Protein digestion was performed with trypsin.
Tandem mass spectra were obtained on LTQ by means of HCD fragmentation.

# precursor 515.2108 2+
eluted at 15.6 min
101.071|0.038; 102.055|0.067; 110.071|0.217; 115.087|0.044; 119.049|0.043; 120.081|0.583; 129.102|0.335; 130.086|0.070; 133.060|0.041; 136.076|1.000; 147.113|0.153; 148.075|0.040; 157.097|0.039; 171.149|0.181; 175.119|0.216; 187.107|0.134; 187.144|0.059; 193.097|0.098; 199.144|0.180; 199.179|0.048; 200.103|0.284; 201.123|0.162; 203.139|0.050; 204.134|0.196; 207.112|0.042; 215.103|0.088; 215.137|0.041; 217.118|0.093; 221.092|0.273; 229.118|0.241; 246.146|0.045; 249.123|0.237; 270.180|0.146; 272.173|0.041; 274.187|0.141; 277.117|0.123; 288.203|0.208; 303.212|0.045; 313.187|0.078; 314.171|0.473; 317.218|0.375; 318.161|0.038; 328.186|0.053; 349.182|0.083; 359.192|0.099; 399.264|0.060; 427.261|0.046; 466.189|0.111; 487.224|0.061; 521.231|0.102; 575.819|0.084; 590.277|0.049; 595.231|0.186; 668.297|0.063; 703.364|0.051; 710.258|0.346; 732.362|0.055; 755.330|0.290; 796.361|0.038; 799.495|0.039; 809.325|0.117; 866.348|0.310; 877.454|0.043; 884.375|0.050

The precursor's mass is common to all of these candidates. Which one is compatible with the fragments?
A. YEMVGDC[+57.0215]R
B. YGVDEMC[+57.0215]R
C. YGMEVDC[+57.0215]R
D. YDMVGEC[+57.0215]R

YGVDEMC[+57.0215]R, choice B. b and y ions matched in the spectrum: 2 for A, 7 for B, 4 for C and 2 for D.

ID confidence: 99%
Identified fragments: 175.12 y1, 466.19 y3, 595.23 y4, 710.26 y5, 809.33 y6, 866.35 y7, 221.09 b2, 193.10 a2, 102.06 E immonium, 136.08 Y immonium